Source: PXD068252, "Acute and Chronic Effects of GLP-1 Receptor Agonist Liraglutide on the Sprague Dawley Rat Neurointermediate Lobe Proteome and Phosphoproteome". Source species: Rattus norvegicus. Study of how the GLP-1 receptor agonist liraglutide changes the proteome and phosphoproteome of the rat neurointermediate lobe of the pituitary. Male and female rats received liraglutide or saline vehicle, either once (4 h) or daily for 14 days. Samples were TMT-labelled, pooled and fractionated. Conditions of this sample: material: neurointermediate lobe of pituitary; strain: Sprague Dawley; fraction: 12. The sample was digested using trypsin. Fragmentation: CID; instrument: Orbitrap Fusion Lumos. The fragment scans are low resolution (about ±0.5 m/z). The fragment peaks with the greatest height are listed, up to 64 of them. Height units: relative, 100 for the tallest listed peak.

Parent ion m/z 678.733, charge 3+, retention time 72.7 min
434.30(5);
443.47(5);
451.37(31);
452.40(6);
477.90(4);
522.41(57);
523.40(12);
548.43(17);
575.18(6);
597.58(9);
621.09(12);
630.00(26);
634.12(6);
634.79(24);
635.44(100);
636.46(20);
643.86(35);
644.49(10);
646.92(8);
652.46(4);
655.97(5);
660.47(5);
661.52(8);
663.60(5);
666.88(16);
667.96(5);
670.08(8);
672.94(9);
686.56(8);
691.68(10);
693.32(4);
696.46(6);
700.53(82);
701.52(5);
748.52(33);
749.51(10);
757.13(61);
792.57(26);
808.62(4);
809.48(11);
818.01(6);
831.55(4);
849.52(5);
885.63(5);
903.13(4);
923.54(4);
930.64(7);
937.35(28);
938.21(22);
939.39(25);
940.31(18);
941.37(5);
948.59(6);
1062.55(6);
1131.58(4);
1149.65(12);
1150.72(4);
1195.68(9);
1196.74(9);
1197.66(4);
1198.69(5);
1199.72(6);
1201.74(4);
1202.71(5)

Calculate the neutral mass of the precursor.
Neutral mass: 2033.177 Da; formula: (m/z − 1.00728) × 3.

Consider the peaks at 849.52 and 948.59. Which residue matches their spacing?
Difference 99.07, in line with valine (V) (residue mass 99.07).

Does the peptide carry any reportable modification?
Yes, report a TMTpro tag on the N-terminus and a TMTpro tag on K13.

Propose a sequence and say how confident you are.
[TMTpro]-NTDLTVNSHLIAK[TMTpro]
Assignment confidence: high, 99%
Alternative assignments: -

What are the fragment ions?
ion	m/z
y1	451.37
y2	522.41
y3	635.44
y5	885.63
y5++	443.47
y12++	808.62
b5	849.52
b6	948.59
b7	1062.55
b8	1149.65
b11++	757.13
b12++	792.57
y1-NH3	434.30
y6-H2O++	477.90
b5-H2O	831.55
b9++ or y9++	643.86
y10-H2O++ or b10-H2O++	691.68
y10++ or b10++	700.53
y4 or b4	748.52
p-H2O+++	672.94
y1 13C	452.40
y2 13C	523.40
y3 13C	636.46
b8 13C	1150.72

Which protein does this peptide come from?
Protein SON (Son, F1MAQ7), residues 1555 to 1567.

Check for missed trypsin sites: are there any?
Zero.

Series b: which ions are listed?
b5, b6, b7, b8, b11 and b12.

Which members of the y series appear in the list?
y1, y2, y3, y5 and y12.